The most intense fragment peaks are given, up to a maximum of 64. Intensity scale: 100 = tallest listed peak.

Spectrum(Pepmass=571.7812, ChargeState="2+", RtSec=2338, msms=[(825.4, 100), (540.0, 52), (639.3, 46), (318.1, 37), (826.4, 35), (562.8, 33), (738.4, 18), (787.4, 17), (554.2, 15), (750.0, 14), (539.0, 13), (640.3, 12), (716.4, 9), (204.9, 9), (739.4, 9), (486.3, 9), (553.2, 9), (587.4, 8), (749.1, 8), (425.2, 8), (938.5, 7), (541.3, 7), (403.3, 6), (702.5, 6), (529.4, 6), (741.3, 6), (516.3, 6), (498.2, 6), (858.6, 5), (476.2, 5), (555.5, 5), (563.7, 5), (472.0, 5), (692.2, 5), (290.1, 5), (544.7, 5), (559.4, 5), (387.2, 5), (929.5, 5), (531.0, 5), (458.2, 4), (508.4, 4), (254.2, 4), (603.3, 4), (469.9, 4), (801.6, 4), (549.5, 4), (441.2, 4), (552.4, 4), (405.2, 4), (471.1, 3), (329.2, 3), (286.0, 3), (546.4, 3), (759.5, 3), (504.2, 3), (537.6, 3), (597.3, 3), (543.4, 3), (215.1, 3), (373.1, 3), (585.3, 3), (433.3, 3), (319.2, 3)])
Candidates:
1. M[Oxidation]GISVVDSYR 99%
PTMs: oxidation on M1
Calculated monoisotopic mass: 1141.5438 Da
Precursor mass error: +3.6 ppm
Bonds covered: 7 of 9
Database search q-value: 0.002
Precursor neutral mass: 1141.548 Da
Peaks accounted for: 425.2 -> y3 | 639.3 -> y5 | 738.4 -> y6 | 825.4 -> y7 | 938.5 -> y8 | 498.2 -> y9 2+ | 204.9 -> b2 | 318.1 -> b3 | 405.2 -> b4 | 504.2 -> b5 | 603.3 -> b6 | 387.2 -> b4-H2O | 486.3 -> b5-H2O | 585.3 -> b6-H2O | 787.4 -> b8-H2O | 290.1 -> a3 | 476.2 -> a5 | 562.8 -> p-H2O 2+ | 640.3 -> y5 isotope | 739.4 -> y6 isotope | 826.4 -> y7 isotope

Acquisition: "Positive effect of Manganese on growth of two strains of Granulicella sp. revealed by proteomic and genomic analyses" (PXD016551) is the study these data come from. The sample is from Granulicella sp. Sample conditions: strain: 5B5; genome: CP046444; material: cells (cytosolic protein extract); time: day 4 of growth; medium: PSYL5 medium. Proteins were cut into peptides with trypsin. Mass spectrometer LTQ Orbitrap Velos, fragmentation CID. Expect fragment mass errors of up to 0.5 m/z.